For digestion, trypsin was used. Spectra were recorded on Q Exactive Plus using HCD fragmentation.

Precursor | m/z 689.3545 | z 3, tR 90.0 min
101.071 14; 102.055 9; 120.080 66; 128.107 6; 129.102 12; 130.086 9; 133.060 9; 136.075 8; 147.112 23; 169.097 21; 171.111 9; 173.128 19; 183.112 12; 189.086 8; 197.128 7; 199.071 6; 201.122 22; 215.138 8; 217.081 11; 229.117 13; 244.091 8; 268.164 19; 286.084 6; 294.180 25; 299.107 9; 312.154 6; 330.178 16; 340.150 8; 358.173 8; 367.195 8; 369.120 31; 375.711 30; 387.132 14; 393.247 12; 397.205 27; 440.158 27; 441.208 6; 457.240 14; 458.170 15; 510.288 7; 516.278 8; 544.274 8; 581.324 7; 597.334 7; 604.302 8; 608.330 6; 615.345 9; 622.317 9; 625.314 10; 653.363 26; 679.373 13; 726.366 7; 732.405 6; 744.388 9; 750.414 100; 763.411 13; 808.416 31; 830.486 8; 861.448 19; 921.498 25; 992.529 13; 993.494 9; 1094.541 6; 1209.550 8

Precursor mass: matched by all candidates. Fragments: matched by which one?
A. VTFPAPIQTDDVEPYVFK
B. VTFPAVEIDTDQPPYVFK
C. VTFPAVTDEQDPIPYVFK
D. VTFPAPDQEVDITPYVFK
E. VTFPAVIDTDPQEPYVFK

Option B, VTFPAVEIDTDQPPYVFK.

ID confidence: 99%
Marked peaks: 147.112 y1 | 294.180 y2 | 393.247 y3 | 197.128 y3^2+ | 653.363 y5 | 750.414 y6 | 375.711 y6^2+ | 993.494 y8 | 1094.541 y9 | 201.122 b2 | 516.278 b5 | 615.345 b6 | 744.388 b7 | 129.102 y1-18 | 130.086 y1-17 | 367.195 y6-17^2+ | 861.448 y7-17 | 183.112 b2-18 | 330.178 b3-18 | 597.334 b6-18 | 173.128 a2 | 169.097 int(PA) | 171.111 int(AV) | 189.086 int(DT-28) | 199.071 int(DT-18) | 217.081 int(DT) | 229.117 int(VE) | 244.091 int(DQ) | 268.164 int(PAV) | 358.173 int(PPY) | 397.205 int(PAVE) | 457.240 int(PPYV) | 510.288 int(PAVEI) | 625.314 int(PAVEID) | 101.071 immonium Q | 102.055 immonium E | 120.080 immonium F | 136.075 immonium Y